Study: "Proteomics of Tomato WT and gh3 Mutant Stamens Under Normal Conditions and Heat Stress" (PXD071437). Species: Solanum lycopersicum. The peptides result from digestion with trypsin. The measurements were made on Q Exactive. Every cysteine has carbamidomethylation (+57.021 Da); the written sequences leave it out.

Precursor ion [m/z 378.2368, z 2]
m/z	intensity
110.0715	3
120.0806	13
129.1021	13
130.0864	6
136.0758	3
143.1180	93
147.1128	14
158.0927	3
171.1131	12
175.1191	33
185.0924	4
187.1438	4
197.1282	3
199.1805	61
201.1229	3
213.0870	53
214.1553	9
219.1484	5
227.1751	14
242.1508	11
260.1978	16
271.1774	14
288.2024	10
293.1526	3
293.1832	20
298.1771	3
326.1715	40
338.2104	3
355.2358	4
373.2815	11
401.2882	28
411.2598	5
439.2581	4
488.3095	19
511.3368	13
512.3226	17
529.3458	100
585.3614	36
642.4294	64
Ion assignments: [(129.1021, "y1-H2O"), (130.0864, "y1-NH3"), (143.1180, "a2"), (147.1128, "y1"), (171.1131, "b2"), (260.1978, "y2"), (293.1832, "y5++"), (326.1715, "int(IPD)"), (373.2815, "y3"), (439.2581, "int(IPDI)"), (488.3095, "y4"), (585.3614, "y5")]
Assignment: GIPDILK, fairly high
Chemical formula: C35H62N8O10
Theoretical neutral mass: 754.4589 Da
Share of listed intensity explained: 37%
Neutral mass: 754.459 Da
Order not fixed by the main ion series: G1-I2